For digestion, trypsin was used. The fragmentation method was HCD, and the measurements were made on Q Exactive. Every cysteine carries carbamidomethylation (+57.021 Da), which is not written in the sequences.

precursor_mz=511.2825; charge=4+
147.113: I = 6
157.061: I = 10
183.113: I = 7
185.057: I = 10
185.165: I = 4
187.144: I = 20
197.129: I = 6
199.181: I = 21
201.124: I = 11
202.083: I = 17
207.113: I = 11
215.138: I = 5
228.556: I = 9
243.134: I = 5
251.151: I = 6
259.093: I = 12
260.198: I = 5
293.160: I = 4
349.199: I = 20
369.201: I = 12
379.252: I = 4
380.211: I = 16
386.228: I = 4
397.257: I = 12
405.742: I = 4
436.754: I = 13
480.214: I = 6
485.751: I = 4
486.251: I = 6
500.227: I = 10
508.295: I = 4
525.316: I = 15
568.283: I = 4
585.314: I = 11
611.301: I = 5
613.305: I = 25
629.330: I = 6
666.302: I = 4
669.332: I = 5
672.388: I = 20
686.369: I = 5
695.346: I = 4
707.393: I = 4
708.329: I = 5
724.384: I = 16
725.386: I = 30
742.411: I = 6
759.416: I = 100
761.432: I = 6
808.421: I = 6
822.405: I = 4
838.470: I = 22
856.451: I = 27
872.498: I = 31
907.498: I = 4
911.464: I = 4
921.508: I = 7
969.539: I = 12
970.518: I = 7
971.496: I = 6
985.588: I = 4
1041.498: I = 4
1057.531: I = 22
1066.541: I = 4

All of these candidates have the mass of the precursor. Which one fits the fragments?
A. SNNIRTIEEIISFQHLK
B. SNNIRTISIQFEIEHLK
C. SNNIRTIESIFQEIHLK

A

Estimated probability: 0.99
Peak labels:
y1 147.113
internal IS-H2O 183.113
b2-NH3 185.057
internal TI-CO 187.144
internal TI-H2O 197.129
internal IS 201.124
b2 202.083
internal TI 215.138
internal IE 243.134
internal HL 251.151
internal EE 259.093
y2 260.198
b5++ 293.160
y6++ 380.211
y3 397.257
y7++ 436.754
internal SFQH 500.227
y4-NH3 508.295
y4 525.316
b5-NH3 568.283
b5 585.314
b6-NH3 669.332
y5 672.388
b6 686.369
y6 759.416
y7 872.498
b8-NH3 911.464
y16-NH3++ 969.539
y8 985.588
b9 1057.531